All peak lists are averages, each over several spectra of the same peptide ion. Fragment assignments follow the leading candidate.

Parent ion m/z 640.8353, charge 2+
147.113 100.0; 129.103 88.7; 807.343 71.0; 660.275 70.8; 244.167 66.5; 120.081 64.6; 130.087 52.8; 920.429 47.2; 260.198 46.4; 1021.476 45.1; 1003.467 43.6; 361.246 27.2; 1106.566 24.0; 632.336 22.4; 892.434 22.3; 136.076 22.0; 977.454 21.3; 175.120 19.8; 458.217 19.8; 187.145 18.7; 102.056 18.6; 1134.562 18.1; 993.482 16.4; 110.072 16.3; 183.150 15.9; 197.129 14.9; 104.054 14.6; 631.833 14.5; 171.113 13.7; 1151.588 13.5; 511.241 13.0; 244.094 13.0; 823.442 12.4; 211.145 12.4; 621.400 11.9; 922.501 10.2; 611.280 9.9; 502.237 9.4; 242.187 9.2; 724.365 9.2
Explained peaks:
147.113 → y1
260.198 → y2
361.246 → y3
621.400 → y5
458.217 → b3
660.275 → b5
807.343 → b6
920.429 → b7
1021.476 → b8
511.241 → b8²⁺
1134.562 → b9
129.103 → y1-H2O
130.087 → y1-NH3
242.187 → y2-H2O
1003.467 → b8-H2O
502.237 → b8-H2O²⁺
892.434 → a7
993.482 → a8
1106.566 → a9
631.833 → parent-H2O²⁺
120.081 → immonium F
632.336 → parent-H2O²⁺ isotope
Best match: RWDSDFLTLK (confidence 0.99)
PTMs: none
Elemental formula: C59H89N15O17
Calculated mass: 1279.6561 Da
Matched intensity: 72%
Cleavages seen: 6 of 9

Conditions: The sample was prepared from Escherichia coli. The spectra were recorded with HCD fragmentation.